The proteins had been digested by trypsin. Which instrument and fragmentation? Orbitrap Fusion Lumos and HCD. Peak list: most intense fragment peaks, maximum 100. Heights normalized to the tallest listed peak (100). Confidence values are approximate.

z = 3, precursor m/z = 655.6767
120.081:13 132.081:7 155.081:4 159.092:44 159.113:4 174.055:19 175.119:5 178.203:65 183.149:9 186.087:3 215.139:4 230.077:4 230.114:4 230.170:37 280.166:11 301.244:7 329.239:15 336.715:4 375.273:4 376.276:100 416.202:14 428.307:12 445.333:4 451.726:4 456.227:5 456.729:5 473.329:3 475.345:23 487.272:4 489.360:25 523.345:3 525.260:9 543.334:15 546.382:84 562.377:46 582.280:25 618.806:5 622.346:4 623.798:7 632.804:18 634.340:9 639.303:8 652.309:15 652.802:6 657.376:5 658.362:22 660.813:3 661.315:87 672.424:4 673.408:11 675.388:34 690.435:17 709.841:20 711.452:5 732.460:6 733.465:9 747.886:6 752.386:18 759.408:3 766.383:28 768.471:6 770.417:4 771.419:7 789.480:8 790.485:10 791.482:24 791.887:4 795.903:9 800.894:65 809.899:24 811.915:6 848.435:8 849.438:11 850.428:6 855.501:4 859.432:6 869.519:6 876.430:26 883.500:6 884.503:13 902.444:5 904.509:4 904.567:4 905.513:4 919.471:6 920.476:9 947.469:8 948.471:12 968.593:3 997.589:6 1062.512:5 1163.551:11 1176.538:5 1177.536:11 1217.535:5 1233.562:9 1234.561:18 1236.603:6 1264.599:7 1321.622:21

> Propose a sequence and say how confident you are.
[+229.1629]-VVDDW[+31.9898]ANDGWGLK[+229.1629]
How sure: strong, 90%

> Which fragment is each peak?
y1 376.276
y3 546.382
imm(W) 159.092
intact tag 230.170
b5 876.430
y2 489.360
b4 658.362
b3 543.334
b1 329.239
b2 428.307
b9 1233.562
y5 789.480
a5 848.435
b6 947.469
a1 301.244
a6 919.471
y4 732.460
b8 1176.538
y6 iso1 905.513
y6 904.509

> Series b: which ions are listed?
b1, b2, b3, b4, b5, b6, b8 and b9.

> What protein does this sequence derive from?
Calnexin (Canx, P35564), residues 447 to 459.

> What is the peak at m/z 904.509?
The identity of the m/z 904.509 peak is y6: the last 6 residues (DGWGLK), charge 1+.

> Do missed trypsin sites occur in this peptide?
The peptide contains none.